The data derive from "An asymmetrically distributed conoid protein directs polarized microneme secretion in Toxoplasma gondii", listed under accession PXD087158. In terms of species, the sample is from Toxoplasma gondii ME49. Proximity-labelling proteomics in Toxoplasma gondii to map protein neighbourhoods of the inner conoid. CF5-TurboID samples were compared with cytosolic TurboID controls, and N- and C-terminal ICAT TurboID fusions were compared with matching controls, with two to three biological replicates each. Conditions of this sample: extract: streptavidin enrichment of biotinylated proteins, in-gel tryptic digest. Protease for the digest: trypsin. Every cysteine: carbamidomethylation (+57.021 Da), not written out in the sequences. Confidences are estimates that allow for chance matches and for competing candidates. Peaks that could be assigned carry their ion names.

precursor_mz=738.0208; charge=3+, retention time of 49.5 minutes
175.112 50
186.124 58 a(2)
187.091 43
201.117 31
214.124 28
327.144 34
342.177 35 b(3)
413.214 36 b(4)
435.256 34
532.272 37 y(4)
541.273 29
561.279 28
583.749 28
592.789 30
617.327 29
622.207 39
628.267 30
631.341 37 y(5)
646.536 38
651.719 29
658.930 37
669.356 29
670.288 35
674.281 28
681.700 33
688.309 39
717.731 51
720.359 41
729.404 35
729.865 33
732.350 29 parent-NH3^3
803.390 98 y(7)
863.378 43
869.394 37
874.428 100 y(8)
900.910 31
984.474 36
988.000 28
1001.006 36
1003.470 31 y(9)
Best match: NVQAPAGVADASQEAGDVVEER
ID confidence: 90%
PTMs: none
Precursor mass error: +0.1 ppm
Explained intensity: 30%
Bonds covered: 7 of 21
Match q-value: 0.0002
Species: Toxoplasma gondii
Residues whose order the peaks leave open: N1-Q3, P5-Q13, G16-D17, V19-R22